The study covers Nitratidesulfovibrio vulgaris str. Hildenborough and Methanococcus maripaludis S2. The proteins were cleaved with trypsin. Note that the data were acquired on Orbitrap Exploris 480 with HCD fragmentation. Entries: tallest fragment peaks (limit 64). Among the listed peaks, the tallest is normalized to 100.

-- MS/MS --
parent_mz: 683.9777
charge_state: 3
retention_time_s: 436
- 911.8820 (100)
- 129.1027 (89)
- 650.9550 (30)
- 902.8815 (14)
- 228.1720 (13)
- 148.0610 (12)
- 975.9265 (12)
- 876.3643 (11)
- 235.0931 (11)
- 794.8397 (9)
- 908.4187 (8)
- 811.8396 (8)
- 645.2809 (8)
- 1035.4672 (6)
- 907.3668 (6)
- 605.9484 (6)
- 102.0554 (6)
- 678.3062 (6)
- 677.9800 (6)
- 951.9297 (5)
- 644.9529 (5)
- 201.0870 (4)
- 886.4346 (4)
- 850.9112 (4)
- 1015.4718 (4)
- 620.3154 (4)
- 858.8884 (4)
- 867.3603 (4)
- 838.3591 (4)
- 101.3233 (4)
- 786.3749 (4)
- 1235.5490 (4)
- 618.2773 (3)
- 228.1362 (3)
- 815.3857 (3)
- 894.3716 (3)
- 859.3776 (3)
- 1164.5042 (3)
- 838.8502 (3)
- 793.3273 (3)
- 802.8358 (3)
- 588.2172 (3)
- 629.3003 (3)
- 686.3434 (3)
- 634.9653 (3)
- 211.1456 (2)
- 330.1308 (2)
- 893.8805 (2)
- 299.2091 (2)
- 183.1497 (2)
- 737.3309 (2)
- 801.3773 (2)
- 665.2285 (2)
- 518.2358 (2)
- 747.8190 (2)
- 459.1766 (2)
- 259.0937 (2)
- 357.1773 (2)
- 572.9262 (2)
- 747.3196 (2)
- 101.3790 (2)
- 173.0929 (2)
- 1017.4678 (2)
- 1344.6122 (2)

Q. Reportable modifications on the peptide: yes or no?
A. Modifications to report: none.

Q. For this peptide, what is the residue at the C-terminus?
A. Residue: glutamate (E).

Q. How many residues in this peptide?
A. The peptide has 18 residues.

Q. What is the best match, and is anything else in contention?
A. VKAEEEEAEKNKGEEDSE
Match probability: 99%

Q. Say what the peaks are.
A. 911.8820 [y16++], 650.9550 [y17+++], 902.8815 [y16-H2O++], 228.1720 [b2+], 148.0610 [y1+], 975.9265 [y17++], 876.3643 [y15++], 235.0931 [y2+], 908.4187 [b16++], 811.8396 [y14++], 1035.4672 [y9+], 907.3668 [y8+], 102.0554 [immonium E], 678.3062 [precursor-NH3+++], 677.9800 [precursor-H2O+++], 951.9297 [b17++], 201.0870 [int AE], 850.9112 [b15++], 1015.4718 [b9+], 867.3603 [y15-H2O++], 786.3749 [b14++], 1235.5490 [y11+], 618.2773 [y11++], 815.3857 [b7+], 1164.5042 [y10+], 793.3273 [y7+], 802.8358 [y14-H2O++], 629.3003 [b11++], 686.3434 [b6+], 211.1456 [b2-NH3+], 330.1308 [int AEE], 299.2091 [b3+], 665.2285 [y6+], 518.2358 [y9++], 747.8190 [y13++ isotope], 459.1766 [int AEEE], 259.0937 [int EE], 747.3196 [y13++], 173.0929 [int AE-CO], 1017.4678 [y9-H2O+]